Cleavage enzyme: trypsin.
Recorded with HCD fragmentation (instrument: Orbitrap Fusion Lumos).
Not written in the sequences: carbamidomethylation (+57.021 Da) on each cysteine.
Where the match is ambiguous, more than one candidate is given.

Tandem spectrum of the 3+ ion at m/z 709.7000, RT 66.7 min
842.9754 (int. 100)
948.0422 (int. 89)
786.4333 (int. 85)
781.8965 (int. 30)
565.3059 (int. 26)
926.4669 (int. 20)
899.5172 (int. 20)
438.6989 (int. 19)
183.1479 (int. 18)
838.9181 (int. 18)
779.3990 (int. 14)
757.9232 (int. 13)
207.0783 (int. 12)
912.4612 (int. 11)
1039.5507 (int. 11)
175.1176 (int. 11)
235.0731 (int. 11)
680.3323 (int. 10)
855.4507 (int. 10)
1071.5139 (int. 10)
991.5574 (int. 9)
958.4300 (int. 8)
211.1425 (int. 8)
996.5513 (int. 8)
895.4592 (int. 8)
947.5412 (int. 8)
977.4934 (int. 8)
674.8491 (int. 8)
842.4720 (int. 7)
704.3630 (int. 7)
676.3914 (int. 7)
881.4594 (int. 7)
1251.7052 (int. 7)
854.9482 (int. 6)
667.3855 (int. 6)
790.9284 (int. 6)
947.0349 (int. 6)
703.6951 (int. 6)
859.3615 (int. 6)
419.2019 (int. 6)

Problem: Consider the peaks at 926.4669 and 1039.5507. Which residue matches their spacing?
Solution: Here the gap is 113.0838, a match for leucine or isoleucine (L/I) with its residue mass of 113.0841.

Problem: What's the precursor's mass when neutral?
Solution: 2126.078 Da, which is the difference m/z − 1.00728 multiplied by 3.

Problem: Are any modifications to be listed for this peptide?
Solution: None to report.

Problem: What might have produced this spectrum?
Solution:
1) FRDEGRDVLLFVDNIYR, probability 99%

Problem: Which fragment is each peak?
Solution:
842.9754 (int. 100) ?
948.0422 (int. 89) ?
786.4333 (int. 85) ?
781.8965 (int. 30) b13++
565.3059 (int. 26) y4
926.4669 (int. 20) y7
899.5172 (int. 20) ?
438.6989 (int. 19) b7++
183.1479 (int. 18) ?
838.9181 (int. 18) b14++
779.3990 (int. 14) y6
757.9232 (int. 13) ?
207.0783 (int. 12) ?
912.4612 (int. 11) y15++
1039.5507 (int. 11) y8
175.1176 (int. 11) y1
235.0731 (int. 11) ?
680.3323 (int. 10) y5
855.4507 (int. 10) y14++ 13C
1071.5139 (int. 10) b9-NH3
991.5574 (int. 9) ?
958.4300 (int. 8) b8-NH3
211.1425 (int. 8) ?
996.5513 (int. 8) ?
895.4592 (int. 8) b15++
947.5412 (int. 8) ?
977.4934 (int. 8) ?
674.8491 (int. 8) b11++
842.4720 (int. 7) ?
704.3630 (int. 7) ?
676.3914 (int. 7) ?
881.4594 (int. 7) ?
1251.7052 (int. 7) y10
854.9482 (int. 6) y14++
667.3855 (int. 6) ?
790.9284 (int. 6) ?
947.0349 (int. 6) ?
703.6951 (int. 6) parent-H2O+++
859.3615 (int. 6) b7-NH3
419.2019 (int. 6) b3

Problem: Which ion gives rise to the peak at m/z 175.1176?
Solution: m/z: 175.1176 | Ion: y1 | Description: the last residue (R), charge 1+

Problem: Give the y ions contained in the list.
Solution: y1, y4, y5, y6, y7, y8, y10, y14 and y15.